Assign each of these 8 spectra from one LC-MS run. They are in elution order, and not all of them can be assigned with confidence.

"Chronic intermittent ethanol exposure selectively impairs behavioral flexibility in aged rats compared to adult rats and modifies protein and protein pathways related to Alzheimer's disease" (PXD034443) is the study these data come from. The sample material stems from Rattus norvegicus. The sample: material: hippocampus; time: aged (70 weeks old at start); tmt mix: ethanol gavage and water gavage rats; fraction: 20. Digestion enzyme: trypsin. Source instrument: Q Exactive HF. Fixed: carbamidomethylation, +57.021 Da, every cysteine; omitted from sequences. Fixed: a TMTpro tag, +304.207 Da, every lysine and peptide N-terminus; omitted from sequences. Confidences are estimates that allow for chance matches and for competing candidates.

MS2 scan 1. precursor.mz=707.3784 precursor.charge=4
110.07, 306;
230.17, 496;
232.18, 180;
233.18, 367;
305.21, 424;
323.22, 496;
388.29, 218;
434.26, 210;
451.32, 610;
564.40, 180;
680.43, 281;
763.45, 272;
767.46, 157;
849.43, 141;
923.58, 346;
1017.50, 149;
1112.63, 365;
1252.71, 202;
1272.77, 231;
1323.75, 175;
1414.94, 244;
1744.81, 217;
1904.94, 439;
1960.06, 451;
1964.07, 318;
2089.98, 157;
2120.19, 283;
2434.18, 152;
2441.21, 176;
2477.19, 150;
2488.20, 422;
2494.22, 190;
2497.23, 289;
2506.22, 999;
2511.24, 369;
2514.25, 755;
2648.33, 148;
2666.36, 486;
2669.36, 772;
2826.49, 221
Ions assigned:
- y1, 451.32
- y3, 680.43
- y16, 2089.98
- b3, 923.58
- b6, 1252.71
- b7, 1323.75
- b12, 1904.94
- precursor, 2826.49
- whole tag, 305.21
Peptide: KADSQNAAEETELETQK plus a sodium ion in place of a proton (+21.982 Da), site not determined
Assignment confidence: 40%
Alternatives: none of these (60%)

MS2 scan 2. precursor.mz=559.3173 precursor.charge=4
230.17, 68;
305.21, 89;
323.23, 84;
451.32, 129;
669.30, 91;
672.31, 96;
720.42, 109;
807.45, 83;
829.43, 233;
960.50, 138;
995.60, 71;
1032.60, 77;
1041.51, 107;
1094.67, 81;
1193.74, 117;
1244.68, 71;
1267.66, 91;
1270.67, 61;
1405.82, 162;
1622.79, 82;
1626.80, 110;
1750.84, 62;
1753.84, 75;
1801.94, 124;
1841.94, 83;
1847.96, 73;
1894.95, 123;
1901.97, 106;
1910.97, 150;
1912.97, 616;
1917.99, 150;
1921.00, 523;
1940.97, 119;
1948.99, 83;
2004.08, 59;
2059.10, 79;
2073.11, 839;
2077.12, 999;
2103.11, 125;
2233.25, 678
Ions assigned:
- y1, 451.32
- y4, 720.42
- y5, 807.45
- y7, 1041.51
- b3, 995.60
- b4, 1094.67
- b5, 1193.74
- whole tag, 305.21
Peptide: EKEVVPDSPGDK, carrying a sodium ion in place of a proton (+21.982 Da) at an undetermined site
Assignment confidence: 40%
Alternatives: none of these (60%)

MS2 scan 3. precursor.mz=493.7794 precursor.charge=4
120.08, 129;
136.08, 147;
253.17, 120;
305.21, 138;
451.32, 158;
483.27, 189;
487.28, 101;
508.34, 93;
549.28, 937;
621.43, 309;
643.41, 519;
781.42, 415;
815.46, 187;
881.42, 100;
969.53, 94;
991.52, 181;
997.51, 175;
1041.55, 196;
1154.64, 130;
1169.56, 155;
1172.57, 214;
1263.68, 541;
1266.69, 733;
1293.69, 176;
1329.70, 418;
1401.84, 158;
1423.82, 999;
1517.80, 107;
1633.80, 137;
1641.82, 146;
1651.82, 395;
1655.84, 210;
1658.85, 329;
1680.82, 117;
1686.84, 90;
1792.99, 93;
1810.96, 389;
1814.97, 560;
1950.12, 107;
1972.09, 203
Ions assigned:
- y1, 451.32
- y2, 508.34
- y3, 621.43
- y5, 815.46
- y7, 1041.55
- y8, 1154.64
- y10, 1423.82
- b2, 549.28
- precursor, 1972.09
- whole tag, 305.21
Peptide: EDLRLPEGDLGK plus a sodium ion in place of a proton (+21.982 Da), site not determined
Assignment confidence: 90%
Alternatives: none in contention

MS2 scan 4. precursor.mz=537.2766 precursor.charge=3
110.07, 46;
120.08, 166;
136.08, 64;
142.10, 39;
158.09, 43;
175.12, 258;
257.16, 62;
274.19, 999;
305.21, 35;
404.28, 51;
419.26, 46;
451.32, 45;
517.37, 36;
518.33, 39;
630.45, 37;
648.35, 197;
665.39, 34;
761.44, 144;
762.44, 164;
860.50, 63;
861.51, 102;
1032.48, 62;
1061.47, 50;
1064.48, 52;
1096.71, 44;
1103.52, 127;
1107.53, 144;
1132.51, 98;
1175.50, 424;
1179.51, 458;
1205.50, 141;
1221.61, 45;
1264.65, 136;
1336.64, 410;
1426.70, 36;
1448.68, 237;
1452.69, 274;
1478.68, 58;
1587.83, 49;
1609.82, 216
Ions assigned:
- y1, 175.12
- y2, 274.19
- b1, 419.26
- b2, 518.33
- b3, 665.39
- b7, 1221.61
- b8, 1336.64
- y1-NH3, 158.09
- y2-NH3, 257.16
- precursor, 1609.82
- imm. F, 120.08
- imm. Y, 136.08
- whole tag, 305.21
Peptide: NVFYELEDVR, carrying a sodium ion in place of a proton (+21.982 Da) at an undetermined site
Assignment confidence: 90%
Alternatives: none in contention

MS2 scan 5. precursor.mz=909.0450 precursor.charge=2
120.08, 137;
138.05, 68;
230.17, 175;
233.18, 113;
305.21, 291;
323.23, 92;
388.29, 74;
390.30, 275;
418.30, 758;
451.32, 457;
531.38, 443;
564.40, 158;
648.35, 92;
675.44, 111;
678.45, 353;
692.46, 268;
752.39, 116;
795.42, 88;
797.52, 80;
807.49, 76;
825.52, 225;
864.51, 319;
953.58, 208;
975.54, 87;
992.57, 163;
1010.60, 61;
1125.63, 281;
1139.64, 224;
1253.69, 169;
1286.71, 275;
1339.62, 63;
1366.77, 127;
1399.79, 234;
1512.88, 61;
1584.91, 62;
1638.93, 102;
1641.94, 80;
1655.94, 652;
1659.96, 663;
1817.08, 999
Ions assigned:
- y1, 451.32
- y2, 564.40
- y3, 692.46
- y4, 807.49
- y5, 864.51
- y6, 992.57
- y7, 1139.64
- y8, 1286.71
- y9, 1399.79
- b1, 418.30
- b2, 531.38
- b3, 678.45
- b4, 825.52
- b5, 953.58
- b6, 1010.60
- b7, 1125.63
- b8, 1253.69
- b9, 1366.77
- y3-NH3, 675.44
- y6-NH3, 975.54
- a1, 390.30
- a4, 797.52
- precursor, 1817.08
- imm. F, 120.08
- whole tag, 305.21
Peptide: IIFFQGDQLK
Assignment confidence: 99%
Alternatives: none in contention
Modified residues: only the fixed ones | Precursor mass error: +0.6 ppm | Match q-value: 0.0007 | Organism: Rattus norvegicus

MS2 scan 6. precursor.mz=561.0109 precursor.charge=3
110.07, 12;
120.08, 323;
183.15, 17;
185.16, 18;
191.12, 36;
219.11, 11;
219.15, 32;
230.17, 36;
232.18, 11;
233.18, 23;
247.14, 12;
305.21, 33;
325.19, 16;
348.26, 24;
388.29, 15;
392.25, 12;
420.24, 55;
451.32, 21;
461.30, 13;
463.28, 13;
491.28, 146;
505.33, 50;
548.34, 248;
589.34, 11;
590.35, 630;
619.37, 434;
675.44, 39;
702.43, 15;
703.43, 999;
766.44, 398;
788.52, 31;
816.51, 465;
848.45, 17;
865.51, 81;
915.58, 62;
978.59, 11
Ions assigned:
- y1, 451.32
- y2, 548.34
- y3, 619.37
- y4, 766.44
- y5, 865.51
- y6, 978.59
- b1, 420.24
- b2, 491.28
- b3, 590.35
- b4, 703.43
- b5, 816.51
- b6, 915.58
- a1, 392.25
- a2, 463.28
- a4, 675.44
- a5, 788.52
- int(FA-CO), 191.12
- int(FA), 219.11
- int(VF-CO), 219.15
- int(VF), 247.14
- imm. F, 120.08
- whole tag, 305.21
Peptide: DAVLLVFAN[Ammonia-loss]K
Assignment confidence: 75%
Alternatives: none of these (25%)

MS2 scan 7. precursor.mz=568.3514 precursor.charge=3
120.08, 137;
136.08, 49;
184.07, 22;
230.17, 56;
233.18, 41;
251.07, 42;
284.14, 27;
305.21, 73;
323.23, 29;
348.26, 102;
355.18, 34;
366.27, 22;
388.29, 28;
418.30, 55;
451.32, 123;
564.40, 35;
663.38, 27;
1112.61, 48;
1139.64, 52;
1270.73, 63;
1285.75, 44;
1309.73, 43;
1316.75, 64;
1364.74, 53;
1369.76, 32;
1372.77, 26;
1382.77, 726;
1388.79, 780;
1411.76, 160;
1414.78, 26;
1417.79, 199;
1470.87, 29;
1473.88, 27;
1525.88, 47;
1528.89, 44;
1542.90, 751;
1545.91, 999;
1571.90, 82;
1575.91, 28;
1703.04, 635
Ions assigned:
- y1, 451.32
- y2, 564.40
- y8, 1285.75
- b1, 418.30
- b3, 663.38
- b7, 1139.64
- precursor, 1703.04
- whole tag, 305.21
Peptide: INMLVIELK plus a sodium ion in place of a proton (+21.982 Da), site not determined
Assignment confidence: 30%
Alternatives: none of these (70%)

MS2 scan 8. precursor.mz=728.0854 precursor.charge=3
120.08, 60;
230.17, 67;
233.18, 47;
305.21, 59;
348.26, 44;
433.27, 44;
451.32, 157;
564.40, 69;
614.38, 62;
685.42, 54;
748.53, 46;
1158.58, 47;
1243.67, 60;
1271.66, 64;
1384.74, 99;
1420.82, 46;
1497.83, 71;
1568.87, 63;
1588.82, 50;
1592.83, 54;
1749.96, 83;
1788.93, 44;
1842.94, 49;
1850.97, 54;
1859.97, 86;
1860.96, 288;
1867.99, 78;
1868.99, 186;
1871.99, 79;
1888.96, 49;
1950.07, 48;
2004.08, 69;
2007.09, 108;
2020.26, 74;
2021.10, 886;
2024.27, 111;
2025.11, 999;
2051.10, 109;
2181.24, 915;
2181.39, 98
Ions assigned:
- y1, 451.32
- y2, 614.38
- y3, 685.42
- b1, 433.27
- b7, 1158.58
- b8, 1271.66
- b9, 1384.74
- b10, 1497.83
- b11, 1568.87
- a8, 1243.67
- whole tag, 305.21
Peptide: QSLETICLLLAYK with a sodium ion in place of a proton (+21.982 Da) (unlocalised)
Assignment confidence: 40%
Alternatives: none of these (60%)